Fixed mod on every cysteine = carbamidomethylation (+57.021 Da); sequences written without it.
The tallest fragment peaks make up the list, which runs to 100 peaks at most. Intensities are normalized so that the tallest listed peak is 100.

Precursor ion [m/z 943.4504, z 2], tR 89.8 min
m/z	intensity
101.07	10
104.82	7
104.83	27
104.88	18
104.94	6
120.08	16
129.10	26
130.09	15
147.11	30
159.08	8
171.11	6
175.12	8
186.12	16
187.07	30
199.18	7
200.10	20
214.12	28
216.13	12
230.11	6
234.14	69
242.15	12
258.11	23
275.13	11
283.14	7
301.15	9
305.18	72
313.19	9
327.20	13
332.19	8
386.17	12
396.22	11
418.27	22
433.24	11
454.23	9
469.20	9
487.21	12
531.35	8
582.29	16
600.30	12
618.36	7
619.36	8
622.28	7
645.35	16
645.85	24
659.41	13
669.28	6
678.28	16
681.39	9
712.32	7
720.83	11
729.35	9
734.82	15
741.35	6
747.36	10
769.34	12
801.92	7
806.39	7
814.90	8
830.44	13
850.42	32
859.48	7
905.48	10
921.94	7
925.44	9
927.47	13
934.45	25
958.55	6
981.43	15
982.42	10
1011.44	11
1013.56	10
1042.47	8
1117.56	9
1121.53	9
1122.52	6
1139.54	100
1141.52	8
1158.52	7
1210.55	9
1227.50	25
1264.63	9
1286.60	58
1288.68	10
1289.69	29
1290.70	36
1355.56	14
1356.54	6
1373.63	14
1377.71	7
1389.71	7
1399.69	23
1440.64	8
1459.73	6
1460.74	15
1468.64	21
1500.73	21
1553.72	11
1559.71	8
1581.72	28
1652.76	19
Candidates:
  GEAQTLFPDMDQLIASK and a sodium ion in place of a proton (+21.982 Da), position not fixed by the fragments (confidence 90%)
Protein: Uncharacterized protein (AXG93_2294s1090, A0A176WFB3) | Protein positions: 157-173
Fragment matches: {"101.07": "immonium Q", "120.08": "immonium F", "129.10": "y1-H2O+", "130.09": "y1-NH3+", "147.11": "y1+", "159.08": "a2+", "187.07": "b2+", "200.10": "internal AQ", "216.13": "y2-H2O+", "230.11": "a3+", "234.14": "y2+", "242.15": "internal QL", "258.11": "b3+", "283.14": "internal AQT-H2O", "301.15": "internal AQT", "305.18": "y3+", "386.17": "b4+", "418.27": "y4+", "469.20": "b5-H2O+", "487.21": "b5+", "531.35": "y5+", "582.29": "b6-H2O+", "600.30": "b6+", "659.41": "y6+", "729.35": "b7-H2O+", "747.36": "b7+", "806.39": "y14-NH3++", "814.90": "y14++", "850.42": "y15++", "905.48": "y8+", "934.45": "precursor-H2O++", "981.43": "b9+", "1121.53": "y10-H2O+", "1122.52": "y10-NH3+", "1139.54": "y10+", "1227.50": "b11+", "1286.60": "y11+", "1355.56": "b12+", "1399.69": "y12+", "1440.64": "a13+", "1468.64": "b13+", "1500.73": "y13+", "1553.72": "a14+", "1581.72": "b14+", "1652.76": "b15+"}

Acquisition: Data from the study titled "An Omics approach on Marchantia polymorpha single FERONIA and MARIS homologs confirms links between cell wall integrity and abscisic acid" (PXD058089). The sample under study is from Marchantia polymorpha. Peptides were produced with trypsin as the protease. Measured on Q Exactive Plus (HCD).